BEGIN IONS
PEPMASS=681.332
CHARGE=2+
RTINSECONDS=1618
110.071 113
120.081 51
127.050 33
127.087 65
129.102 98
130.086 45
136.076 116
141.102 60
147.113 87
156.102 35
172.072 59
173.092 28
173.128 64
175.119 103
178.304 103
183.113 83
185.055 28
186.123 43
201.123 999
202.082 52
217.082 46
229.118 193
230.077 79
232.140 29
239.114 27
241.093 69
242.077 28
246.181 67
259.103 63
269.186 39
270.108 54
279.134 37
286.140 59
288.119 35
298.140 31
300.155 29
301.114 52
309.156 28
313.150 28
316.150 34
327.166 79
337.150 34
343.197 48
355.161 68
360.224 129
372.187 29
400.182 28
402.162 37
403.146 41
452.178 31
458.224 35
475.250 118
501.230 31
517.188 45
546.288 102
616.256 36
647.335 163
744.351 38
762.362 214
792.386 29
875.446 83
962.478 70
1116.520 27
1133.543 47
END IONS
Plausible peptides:
- DLGNSLDTADNVK: confident
Intensity explained: 69%; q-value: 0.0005; Observed mass: 1360.649 Da; Peptide ends: one end was not made by the enzyme; Residues whose order the peaks leave open: D1-L2
Ion assignments: 201.123 a2, 762.362 y7, 229.118 b2, 647.335 y6, 360.224 y3, 475.250 y4, 546.288 y5, 129.102 y1-H2O, 147.113 y1, 875.446 y8, 230.077 internal DN, 962.478 y9, 241.093 internal GNS-H2O, 246.181 y2, 259.103 internal GNS, 286.140 b3, 172.072 internal GN, 270.108 internal DTA-H2O, 301.114 internal ADN, 202.082 internal NS, 343.197 y3-NH3, 1133.543 y11, 217.082 internal DT, 130.086 y1-NH3, 403.146 internal DTAD, 744.351 y7-H2O, 402.162 internal TADN, 288.119 internal DTA, 458.224 y4-NH3, 316.150 internal SLD, 298.140 internal SLD-H2O, 372.187 a4, 173.092 internal TA, 400.182 b4, 1116.520 y11-NH3

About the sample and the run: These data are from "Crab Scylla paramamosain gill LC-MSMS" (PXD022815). The origin of the sample is Scylla paramamosain. Enzyme used for proteolysis: trypsin. The fragmentation method was HCD, and the measurements were made on Orbitrap Fusion Lumos.